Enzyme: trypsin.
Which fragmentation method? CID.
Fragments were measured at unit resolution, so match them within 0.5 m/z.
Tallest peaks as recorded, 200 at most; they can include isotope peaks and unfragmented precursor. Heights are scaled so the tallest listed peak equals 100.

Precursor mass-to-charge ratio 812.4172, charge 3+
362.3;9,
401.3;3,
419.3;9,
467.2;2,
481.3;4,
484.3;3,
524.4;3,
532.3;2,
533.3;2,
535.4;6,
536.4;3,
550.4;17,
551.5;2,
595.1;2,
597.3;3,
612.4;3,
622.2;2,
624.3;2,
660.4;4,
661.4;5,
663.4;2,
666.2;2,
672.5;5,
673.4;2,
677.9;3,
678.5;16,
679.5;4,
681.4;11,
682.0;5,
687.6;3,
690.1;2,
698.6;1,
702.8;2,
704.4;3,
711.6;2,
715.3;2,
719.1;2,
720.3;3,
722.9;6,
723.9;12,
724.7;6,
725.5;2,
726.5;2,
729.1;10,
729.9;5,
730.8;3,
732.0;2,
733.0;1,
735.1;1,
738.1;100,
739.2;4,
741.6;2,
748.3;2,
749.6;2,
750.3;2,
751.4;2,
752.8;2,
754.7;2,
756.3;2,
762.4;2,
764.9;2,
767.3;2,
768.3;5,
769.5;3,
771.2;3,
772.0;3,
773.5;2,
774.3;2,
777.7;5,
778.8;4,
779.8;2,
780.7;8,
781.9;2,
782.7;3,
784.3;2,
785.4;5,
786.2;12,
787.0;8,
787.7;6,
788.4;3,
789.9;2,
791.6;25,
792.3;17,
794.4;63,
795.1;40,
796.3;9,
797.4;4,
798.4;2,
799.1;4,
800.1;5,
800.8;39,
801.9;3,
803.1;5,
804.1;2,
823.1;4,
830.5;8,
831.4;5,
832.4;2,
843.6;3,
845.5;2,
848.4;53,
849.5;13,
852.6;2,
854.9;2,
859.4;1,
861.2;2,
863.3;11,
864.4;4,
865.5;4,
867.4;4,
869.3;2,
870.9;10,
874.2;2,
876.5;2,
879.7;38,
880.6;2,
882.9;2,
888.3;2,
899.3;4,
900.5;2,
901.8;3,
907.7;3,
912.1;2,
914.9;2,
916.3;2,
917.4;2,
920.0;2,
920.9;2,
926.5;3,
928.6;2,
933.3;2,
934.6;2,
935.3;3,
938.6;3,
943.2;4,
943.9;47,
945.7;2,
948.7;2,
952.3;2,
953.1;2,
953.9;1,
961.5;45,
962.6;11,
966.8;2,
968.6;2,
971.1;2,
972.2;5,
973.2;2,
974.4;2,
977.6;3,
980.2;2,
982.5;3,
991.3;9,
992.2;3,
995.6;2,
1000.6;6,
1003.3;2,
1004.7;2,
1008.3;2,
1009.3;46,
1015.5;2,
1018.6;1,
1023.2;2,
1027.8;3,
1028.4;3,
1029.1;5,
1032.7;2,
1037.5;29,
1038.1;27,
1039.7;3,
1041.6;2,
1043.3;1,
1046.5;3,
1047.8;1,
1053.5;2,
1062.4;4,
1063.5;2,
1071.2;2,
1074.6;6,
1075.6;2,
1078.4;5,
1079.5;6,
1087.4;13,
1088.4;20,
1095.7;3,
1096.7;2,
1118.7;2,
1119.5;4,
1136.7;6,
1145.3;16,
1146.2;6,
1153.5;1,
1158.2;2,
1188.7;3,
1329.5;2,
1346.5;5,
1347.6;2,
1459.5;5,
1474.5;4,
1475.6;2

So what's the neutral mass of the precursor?
Evaluating 3 × (m/z − 1.00728) gives 2434.230 Da.

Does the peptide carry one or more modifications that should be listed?
No, nothing to report.

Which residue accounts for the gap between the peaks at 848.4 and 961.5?
The separation is 113.1, consistent with leucine or isoleucine (L/I) at residue mass 113.1.

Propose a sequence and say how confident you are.
DFTEEQLKAGQNIIGLQMGTNK - 99%

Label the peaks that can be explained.
362.3 [y3], 419.3 [y4], 550.4 [y5], 678.5 [y6], 791.6 [y7], 848.4 [y8], 961.5 [y9], 1074.6 [y10], 1188.7 [y11], 1087.4 [y20^2], 622.2 [b5], 863.3 [b7], 991.3 [b8], 1119.5 [b10], 681.4 [b12^2], 738.1 [b13^2], 794.4 [b14^2], 879.7 [b16^2], 943.9 [b17^2], 1009.3 [b18^2], 1037.5 [b19^2], 1088.4 [b20^2], 1145.3 [b21^2], 830.5 [y8-H2O], 729.1 [b13-H2O^2], 870.9 [b16-H2O^2 or b16-NH3^2], 551.5 [y5 iso1], 679.5 [y6 iso1], 849.5 [y8 iso1], 864.4 [b7 iso1], 962.6 [y9 iso1], 992.2 [b8 iso1], 1075.6 [y10 iso1]